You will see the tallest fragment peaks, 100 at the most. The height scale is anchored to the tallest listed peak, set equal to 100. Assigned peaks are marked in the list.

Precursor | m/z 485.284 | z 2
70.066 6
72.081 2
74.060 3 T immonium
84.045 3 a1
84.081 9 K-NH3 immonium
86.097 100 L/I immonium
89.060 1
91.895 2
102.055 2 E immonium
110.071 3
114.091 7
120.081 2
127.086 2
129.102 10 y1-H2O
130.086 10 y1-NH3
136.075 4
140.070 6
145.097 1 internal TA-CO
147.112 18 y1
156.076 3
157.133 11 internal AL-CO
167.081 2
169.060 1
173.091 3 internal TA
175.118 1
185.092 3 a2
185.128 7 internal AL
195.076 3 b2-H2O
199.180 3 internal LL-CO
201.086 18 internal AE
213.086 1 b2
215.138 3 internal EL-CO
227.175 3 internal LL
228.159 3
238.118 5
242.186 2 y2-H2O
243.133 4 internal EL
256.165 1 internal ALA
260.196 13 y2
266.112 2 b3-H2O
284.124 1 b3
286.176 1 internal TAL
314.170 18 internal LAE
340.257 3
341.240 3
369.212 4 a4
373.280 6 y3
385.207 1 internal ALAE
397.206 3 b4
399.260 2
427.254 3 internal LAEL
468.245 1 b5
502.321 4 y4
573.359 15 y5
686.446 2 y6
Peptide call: [Gln->pyro-Glu]-QTALAELLK [99%]
Molecular formula: C44H76N10O14
Theoretical neutral mass: 968.5542 Da
Explained intensity: 84%
Bonds covered: 7 of 8
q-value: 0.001
From protein: Albumin (ALB, A0A6I9IHM8)
Taxon: Vicugna pacos
Neutral mass: 968.553 Da
Order taken from the database: Q1-T2

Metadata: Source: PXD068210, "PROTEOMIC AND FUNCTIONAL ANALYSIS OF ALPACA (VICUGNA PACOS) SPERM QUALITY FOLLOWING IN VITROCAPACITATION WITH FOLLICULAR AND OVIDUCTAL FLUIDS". Organism of origin: Vicugna pacos. Sample conditions: material: follicular fluid; time: preovulatory (7-9 mm follicles). The digest was prepared with trypsin. Precursors were fragmented using HCD; instrument: Q Exactive.